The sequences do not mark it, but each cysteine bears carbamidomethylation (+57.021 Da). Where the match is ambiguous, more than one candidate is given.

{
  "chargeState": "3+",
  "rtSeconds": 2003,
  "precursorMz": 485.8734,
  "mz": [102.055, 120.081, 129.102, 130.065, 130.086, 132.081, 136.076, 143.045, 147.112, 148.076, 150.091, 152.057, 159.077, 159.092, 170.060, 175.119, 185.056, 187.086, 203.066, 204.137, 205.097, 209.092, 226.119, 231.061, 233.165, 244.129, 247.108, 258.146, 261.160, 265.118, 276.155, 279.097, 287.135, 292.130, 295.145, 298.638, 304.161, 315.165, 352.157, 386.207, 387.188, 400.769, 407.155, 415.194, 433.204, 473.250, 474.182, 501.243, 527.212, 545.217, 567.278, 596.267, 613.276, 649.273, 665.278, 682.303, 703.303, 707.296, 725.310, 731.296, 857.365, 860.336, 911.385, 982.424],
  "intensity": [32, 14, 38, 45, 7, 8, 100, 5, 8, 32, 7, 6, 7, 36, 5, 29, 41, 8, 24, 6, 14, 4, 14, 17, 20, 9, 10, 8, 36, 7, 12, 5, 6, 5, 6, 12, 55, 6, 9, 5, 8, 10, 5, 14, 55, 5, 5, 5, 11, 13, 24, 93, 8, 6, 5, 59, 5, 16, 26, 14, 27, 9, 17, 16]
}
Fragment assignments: y1 +R = 175.12 | y2 +E = 304.16 | y3 +E = 433.20 | y4 +Y = 596.27 | y4^2 = 298.64 | y5 +E = 725.31 | y6 +W = 911.39 | y7 +A = 982.42 | y9^2 +DK = 613.28 | b2 +DD = 231.06 | b4 +DK = 474.18 | b5 +A = 545.22 | b6 +W = 731.30 | b7 +E = 860.34 | y2-NH3 = 287.14 | y3-H2O = 415.19 | y5-H2O = 707.30 | b5-H2O = 527.21 | a2 = 203.07 | a6 = 703.30 | internal-DK = 244.13 | internal-DKA = 315.17 | internal-DKAW = 501.24 | immonium E = 102.06 | immonium Y = 136.08 | immonium W = 159.09
Peptide: DDDKAWEYEER (high)
Modifications: none
Calculated monoisotopic mass: 1454.5950 Da
Explained intensity: 54%
Cleavages seen: 8 of 10
Source protein: Nipped-B-like protein (NIPBL, Q6KC79)
Protein positions: 1110-1120
Organism: Homo sapiens
Order taken from the database: D3-K4

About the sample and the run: The sample was taken from Homo sapiens. Sample conditions: material: peripheral blood mononuclear cell nuclear extract; treatment: none (nuclear proteome); extract: nuclear extract, FASP digest; method: label-free, SAX fractionation; fraction: SAX pH 3. Proteins were digested with trypsin. These are HCD spectra.